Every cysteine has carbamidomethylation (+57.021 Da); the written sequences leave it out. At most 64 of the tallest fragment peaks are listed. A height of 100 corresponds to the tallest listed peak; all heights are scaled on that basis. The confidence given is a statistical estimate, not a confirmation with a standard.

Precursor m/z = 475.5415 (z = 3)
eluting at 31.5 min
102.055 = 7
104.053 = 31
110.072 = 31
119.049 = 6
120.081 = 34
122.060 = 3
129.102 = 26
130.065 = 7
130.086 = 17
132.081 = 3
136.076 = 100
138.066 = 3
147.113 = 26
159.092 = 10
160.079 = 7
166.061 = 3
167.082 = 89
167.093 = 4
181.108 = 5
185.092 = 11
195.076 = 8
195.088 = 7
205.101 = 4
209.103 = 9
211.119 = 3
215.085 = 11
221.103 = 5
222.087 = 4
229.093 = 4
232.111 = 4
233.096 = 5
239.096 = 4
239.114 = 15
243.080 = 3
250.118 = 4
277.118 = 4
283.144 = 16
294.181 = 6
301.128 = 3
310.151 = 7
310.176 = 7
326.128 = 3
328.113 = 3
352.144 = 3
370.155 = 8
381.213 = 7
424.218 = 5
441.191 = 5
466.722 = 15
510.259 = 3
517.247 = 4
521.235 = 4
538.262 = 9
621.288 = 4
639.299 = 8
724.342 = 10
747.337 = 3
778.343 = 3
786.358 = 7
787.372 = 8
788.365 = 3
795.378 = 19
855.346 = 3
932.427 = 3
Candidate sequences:
* EMMTHAWNNYK [99%]
Modifications: none
Molecular formula: C62H89N17O18S2
Calculated monoisotopic mass: 1423.6013 Da
Precursor mass error: +1.0 ppm
Explained intensity: 57%
Measured neutral mass: 1423.603 Da
Residues the ladder does not order: E1-M3
Labelled peaks: 102.055 [a1] | 104.053 [imm. M] | 110.072 [imm. H] | 129.102 [y1-H2O] | 130.086 [y1-NH3] | 136.076 [imm. Y] | 147.113 [y1] | 159.092 [imm. W] | 181.108 [internal HA-CO] | 209.103 [internal HA] | 211.119 [internal TH-CO] | 221.103 [internal TH-H2O] | 229.093 [internal NN] | 233.096 [a2] | 239.114 [internal TH] | 243.080 [b2-H2O] | 301.128 [internal WN] | 310.151 [internal THA] | 310.176 [y2] | 352.144 [internal MTH-H2O] | 370.155 [internal MTH] | 424.218 [y3] | 441.191 [internal MTHA] | 466.722 [y7^2] | 517.247 [y8^2] | 521.235 [y4-NH3] | 538.262 [y4] | 724.342 [y5] | 795.378 [y6]

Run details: Taxonomy: Mus musculus. Recorded for this sample: fraction: SAX fraction pH 3. The sample was digested using trypsin. Fragment ions were generated by HCD.